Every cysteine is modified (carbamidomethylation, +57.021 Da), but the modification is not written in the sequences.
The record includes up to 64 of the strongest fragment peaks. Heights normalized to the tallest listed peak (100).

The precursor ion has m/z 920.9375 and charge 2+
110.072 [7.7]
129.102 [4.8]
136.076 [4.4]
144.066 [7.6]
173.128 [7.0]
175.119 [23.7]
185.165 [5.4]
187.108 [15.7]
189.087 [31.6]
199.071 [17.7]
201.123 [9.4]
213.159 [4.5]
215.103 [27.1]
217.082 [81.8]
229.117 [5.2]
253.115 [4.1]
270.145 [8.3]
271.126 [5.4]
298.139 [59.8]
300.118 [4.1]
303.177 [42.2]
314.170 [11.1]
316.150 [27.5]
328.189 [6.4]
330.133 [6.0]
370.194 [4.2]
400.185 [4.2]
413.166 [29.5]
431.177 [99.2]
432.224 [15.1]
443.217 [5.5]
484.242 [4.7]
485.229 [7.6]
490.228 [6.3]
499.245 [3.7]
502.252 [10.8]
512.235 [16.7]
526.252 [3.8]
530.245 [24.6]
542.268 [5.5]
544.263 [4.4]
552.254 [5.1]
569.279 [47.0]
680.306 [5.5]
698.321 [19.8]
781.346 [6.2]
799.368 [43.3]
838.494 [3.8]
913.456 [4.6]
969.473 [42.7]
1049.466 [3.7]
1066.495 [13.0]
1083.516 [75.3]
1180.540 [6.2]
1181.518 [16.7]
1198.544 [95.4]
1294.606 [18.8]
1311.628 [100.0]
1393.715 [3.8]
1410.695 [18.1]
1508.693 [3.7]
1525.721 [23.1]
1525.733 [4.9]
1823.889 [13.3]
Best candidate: DTVDVLDNGLTEHEQR
Probability: 99%
Chemical formula: C75H121N23O31 | Backbone bonds with an ion: 13 of 15 | Neutral mass: 1839.860 Da | Order not fixed by the main ion series: D1-T2, G9-L10
Ion assignments: y1 175.119; y2 303.177; y3 432.224; y4 569.279; y5 698.321; y6 799.368; y8 969.473; y9 1083.516; y9 2+ 542.268; y10 1198.544; y11 1311.628; y12 1410.695; y13 1525.721; b2 217.082; b3 316.150; b4 431.177; b5 530.245; y4-NH3 552.254; y5-H2O 680.306; y9-NH3 1066.495; y10-H2O 1180.540; y10-NH3 1181.518; y11-NH3 1294.606; y13-NH3 1508.693; b2-H2O 199.071; b3-H2O 298.139; b4-H2O 413.166; b5-H2O 512.235; a2 189.087; a5 502.252; internal TV-CO 173.128; internal VL-CO 185.165; internal VD-CO 187.108; internal TV 201.123; internal VL 213.159; internal VD 215.103; internal LD 229.117; internal VDV 314.170; internal DVL 328.189; internal LDNG 400.185; H immonium 110.072

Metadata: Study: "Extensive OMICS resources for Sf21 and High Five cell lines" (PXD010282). The study covers Spodoptera frugiperda and Trichoplusia ni. The sample: strain: Sf21; material: cells; extract: tryptic peptides, high pH reversed-phase prefractionated; method: MaxQuant Andromeda peak list, HCD FTMS. The digest was prepared with trypsin. Peaks come from MaxQuant's processed lists, in which most multiply charged fragments are given as 1+.